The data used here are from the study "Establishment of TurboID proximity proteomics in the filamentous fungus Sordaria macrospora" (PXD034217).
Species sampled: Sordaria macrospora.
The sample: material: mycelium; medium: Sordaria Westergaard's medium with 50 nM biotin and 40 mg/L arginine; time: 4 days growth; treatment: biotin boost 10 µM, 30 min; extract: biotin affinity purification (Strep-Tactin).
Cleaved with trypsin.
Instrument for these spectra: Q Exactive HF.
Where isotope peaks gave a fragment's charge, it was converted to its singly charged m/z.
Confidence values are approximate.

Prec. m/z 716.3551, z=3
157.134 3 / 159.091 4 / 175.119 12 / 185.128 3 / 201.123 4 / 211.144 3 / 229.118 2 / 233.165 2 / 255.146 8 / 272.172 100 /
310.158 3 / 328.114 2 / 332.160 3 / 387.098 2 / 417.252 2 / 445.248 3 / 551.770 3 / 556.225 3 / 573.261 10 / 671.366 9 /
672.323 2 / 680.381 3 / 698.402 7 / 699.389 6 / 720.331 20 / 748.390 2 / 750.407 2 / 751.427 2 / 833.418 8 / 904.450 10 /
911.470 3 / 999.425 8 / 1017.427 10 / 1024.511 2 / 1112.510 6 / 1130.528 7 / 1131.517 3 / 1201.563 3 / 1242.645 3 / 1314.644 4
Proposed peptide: ETDLDAEKDIIALFADDPR
Estimated confidence: 90%
Molecular formula: C93H147N23O35 | Theoretical neutral mass: 2146.0430 Da | Bond coverage: 8 of 18 | Protein: Cysteine protease (SMACR_08321, A0A8S8ZN70) | Location: 260-278 | Organism: Sordaria macrospora | Stretches of unproven order: E1-D9, A15-D17
Assigned peaks: y1 175.119 | y2 272.172 | y5 573.261 | y6 720.331 | y7 833.418 | y8 904.450 | b9 1017.427 | b10 1130.528 | b12 1314.644 | y2-NH3 255.146 | b3-H2O 328.114 | b5-H2O 556.225 | b9-H2O 999.425 | b10-H2O 1112.510 | int IA-CO 157.134 | int IA 185.128 | int DL-CO 201.123 | int DL 229.118